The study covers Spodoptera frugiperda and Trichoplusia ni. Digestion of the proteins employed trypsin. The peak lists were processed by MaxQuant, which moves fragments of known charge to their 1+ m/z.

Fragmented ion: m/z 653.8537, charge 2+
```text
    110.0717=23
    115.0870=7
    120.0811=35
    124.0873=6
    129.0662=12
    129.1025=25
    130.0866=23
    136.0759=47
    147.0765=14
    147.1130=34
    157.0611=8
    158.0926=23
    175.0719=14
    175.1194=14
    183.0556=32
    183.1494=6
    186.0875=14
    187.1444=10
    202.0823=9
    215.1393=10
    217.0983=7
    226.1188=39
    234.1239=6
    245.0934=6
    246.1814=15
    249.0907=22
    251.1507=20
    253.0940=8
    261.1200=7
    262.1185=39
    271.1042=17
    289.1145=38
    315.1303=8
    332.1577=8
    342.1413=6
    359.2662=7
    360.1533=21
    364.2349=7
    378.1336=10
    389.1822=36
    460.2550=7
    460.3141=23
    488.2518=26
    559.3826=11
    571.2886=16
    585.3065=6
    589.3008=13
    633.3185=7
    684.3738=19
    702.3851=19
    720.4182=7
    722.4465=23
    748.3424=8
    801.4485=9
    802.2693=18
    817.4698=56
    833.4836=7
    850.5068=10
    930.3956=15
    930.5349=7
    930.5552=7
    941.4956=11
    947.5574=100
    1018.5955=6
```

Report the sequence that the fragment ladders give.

Taking the precursor at m/z 653.8537 with its charge of 2+, we get a neutral mass of 1305.693 Da.

Beginning at water plus a proton (19.018), read the y ions from the C-terminus:
y1 147.1130: +128.0952 = K
y2 246.1814: +99.0684 = V
y3 359.2662: +113.0848 = L/I
y4 460.3141: +101.0479 = T
y5 559.3826: +99.0685 = V
y6 722.4465: +163.0639 = Y
y7 850.5068: +128.0603 = Q
y8 947.5574: +97.0506 = P
y9 1018.5955: +71.0381 = A
From the final y ion to the whole peptide (MH+): 288.10 = possibly C(+57.02) + Q

b-ion series, N-terminus onward, starting at 1.007 (a proton):
b2 175.0719: +174.0646 = perhaps S + S
b3 289.1145: +114.0426 = N
b4 360.1533: +71.0388 = A

From these steps alone: (174.0646 Da)NAPQYVTLVK. L is written for L/I.

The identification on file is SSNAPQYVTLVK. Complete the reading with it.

174.0646 = SS (calculated 174.064)
The whole peptide comes to 1305.693 Da, against 1305.693 measured.

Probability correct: 0.99
Peak annotations:
y8	947.5574
imm(Y)	136.0759
b3	289.1145
internal PQY	389.1822
y1	147.1130
internal PQYV	488.2518
y1-H2O	129.1025
y6	722.4465
y1-NH3	130.0866
y4	460.3141
b4	360.1533
internal PQYVTL	702.3851
b3-H2O	271.1042
y2	246.1814
b2	175.0719
a2	147.0765
internal PQYVT	589.3008
y5	559.3826
y7	850.5068
a4	332.1577
b2-H2O	157.0611
y3	359.2662
y8-NH3	930.5349
y7-NH3	833.4836
a3	261.1200
y9	1018.5955
b4-H2O	342.1413